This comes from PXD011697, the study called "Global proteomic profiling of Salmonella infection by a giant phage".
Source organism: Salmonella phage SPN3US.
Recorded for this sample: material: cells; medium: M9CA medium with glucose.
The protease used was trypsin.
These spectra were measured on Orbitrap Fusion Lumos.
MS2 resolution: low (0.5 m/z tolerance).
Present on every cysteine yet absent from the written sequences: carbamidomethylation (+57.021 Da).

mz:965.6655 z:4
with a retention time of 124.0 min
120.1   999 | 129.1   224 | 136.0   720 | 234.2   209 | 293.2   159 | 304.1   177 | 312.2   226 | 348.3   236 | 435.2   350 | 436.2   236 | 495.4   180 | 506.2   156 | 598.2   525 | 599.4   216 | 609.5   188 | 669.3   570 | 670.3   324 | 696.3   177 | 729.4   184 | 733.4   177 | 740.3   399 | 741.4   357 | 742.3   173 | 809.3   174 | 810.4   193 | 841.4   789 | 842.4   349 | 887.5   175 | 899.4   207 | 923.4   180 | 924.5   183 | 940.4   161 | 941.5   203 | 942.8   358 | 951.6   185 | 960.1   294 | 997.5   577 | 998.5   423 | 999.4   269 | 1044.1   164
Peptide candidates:
1. NQDNHSINSQN[Deamidated]GDGVGYTMAYEFDGFGVTAAYSNSK (0.40)
2. NQDNHSIN[Deamidated]SQNGDGVGYTMAYEFDGFGVTAAYSNSK (0.10)
Localization is not certain.
Measured neutral mass: 3858.633 Da
Explained peaks for the leading candidate: 120.1 = Imm-F, 841.4 = y8, 136.0 = Imm-Y, 997.5 = y10, 669.3 = y6, 598.2 = y5, 998.5 = y10 iso1, 740.3 = y7, 435.2 = y4, 842.4 = y8 iso1, 670.3 = y6 iso1, 348.3 = y3, 129.1 = y1-H2O, 599.4 = y5 iso1, 234.2 = y2, 923.4 = b8, 696.3 = b6, 809.3 = b7, 1044.1 = b20-H2O++, 940.4 = y9, 506.2 = b9++